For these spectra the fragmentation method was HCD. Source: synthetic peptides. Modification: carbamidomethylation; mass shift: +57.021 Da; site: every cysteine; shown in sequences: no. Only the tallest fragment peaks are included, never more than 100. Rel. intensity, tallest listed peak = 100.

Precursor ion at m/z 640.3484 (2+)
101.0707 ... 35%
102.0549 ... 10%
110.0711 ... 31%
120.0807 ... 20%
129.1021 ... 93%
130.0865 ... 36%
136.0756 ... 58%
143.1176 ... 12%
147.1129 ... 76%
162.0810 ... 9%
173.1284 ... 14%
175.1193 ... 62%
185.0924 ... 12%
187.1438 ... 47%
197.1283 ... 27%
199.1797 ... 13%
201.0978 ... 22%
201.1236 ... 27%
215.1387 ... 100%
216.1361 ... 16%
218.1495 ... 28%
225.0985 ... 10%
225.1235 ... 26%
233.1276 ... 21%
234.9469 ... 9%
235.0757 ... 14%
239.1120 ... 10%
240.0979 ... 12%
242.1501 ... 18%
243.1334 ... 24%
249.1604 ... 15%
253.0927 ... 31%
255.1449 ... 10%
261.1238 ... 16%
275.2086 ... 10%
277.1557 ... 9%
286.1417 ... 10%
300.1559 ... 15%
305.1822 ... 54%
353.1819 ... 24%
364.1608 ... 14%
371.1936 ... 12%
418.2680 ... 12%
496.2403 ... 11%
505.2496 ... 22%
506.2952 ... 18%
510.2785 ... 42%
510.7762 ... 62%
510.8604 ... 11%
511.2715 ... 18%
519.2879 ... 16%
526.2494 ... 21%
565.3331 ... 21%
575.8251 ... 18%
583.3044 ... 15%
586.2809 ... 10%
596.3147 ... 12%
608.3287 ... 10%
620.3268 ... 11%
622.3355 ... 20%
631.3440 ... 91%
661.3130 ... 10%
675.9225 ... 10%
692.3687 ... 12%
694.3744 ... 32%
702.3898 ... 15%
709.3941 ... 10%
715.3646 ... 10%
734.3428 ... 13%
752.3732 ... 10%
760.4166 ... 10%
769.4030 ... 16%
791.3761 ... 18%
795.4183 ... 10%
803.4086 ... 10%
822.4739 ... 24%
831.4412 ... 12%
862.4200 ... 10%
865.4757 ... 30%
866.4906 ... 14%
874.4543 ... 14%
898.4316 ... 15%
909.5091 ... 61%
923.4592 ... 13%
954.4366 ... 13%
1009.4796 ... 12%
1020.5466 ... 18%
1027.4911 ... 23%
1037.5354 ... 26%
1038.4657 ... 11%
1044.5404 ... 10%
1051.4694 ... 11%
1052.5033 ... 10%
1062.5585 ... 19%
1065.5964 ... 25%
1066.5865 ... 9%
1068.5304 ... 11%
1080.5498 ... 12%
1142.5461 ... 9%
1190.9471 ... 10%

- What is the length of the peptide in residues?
  A total of 11 residues.

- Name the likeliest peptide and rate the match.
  {"ELQSKEFLSAK": "99%"}

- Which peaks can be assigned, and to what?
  {"147.1129": "y(1)", "218.1495": "y(2)", "305.1822": "y(3)", "418.2680": "y(4)", "565.3331": "y(5)", "694.3744": "y(6)", "822.4739": "y(7)", "909.5091": "y(8)", "519.2879": "y(9)(2+)", "575.8251": "y(10)(2+)", "243.1334": "b(2)", "371.1936": "b(3)", "715.3646": "b(6)", "862.4200": "b(7)", "1062.5585": "b(9)", "129.1021": "y(1)-18", "130.0865": "y(1)-17", "201.1236": "y(2)-17", "1020.5466": "y(9)-17", "510.2785": "y(9)-18(2+)", "510.7762": "y(9)-17(2+)", "225.1235": "b(2)-18", "353.1819": "b(3)-18", "1044.5404": "b(9)-18", "102.0549": "a(1)", "215.1387": "a(2)", "631.3440": "p-18(2+)", "216.1361": "int. SK", "242.1501": "int. LQ", "101.0707": "imm Q", "120.0807": "imm F"}

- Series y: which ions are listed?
  y1, y2, y3, y4, y5, y6, y7, y8, y9 and y10.

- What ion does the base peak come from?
  The identity of the m/z 215.1387 peak is a(2): the first 2 residues (EL), charge 1+, minus CO.